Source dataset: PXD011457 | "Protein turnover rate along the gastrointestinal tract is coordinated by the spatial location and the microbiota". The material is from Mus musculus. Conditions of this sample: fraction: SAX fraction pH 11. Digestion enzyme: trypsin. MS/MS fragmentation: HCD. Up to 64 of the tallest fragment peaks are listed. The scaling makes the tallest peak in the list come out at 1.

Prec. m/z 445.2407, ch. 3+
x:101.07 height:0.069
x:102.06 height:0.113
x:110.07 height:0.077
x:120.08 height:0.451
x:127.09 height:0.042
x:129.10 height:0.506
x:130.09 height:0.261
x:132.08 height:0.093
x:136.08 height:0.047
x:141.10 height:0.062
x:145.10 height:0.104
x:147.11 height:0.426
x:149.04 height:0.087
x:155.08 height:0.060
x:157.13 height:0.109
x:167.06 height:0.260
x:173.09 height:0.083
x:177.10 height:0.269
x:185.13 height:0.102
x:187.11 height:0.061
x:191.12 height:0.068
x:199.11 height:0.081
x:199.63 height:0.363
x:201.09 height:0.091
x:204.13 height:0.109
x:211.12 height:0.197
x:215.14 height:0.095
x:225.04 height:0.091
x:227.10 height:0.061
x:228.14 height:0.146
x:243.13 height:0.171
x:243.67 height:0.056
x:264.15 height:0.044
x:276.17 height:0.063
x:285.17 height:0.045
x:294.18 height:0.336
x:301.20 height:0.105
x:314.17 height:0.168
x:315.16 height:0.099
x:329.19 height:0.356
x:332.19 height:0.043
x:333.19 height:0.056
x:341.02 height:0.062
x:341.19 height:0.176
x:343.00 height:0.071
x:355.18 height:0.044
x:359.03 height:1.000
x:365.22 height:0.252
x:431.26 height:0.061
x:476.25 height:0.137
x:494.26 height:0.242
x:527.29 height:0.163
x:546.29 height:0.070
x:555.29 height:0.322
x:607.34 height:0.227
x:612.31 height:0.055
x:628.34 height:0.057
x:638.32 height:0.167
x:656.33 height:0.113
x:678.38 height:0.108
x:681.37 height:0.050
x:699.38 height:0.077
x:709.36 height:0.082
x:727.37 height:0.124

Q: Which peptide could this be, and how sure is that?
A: ARTPETALEAFK, probability 99%

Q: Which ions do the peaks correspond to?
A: 129.10 y1-H2O, 120.08 imm F, 147.11 y1, 329.19 b3, 294.18 y2, 555.29 b5, 130.09 y1-NH3, 365.22 y3, 494.26 y4, 607.34 y5, 211.12 b2-NH3, 243.13 LE internal, 314.17 ALE internal, 638.32 b6-H2O, 527.29 a5, 228.14 b2, 476.25 y4-H2O, 727.37 b7, 102.06 imm E, 656.33 b6, 157.13 AL-CO internal, 678.38 y6, 301.20 a3, 145.10 TA-CO internal, 185.13 AL internal, 215.14 LE-CO internal, 201.09 EA internal, 173.09 TA internal, 709.36 b7-H2O, 199.11 TP internal, 699.38 a7, 276.17 y2-H2O, 227.10 PE internal, 155.08 TA-H2O internal, 628.34 a6, 355.18 b7-H2O^2

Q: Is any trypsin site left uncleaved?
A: 1: after R2.

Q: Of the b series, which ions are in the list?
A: b2, b3, b5, b6 and b7.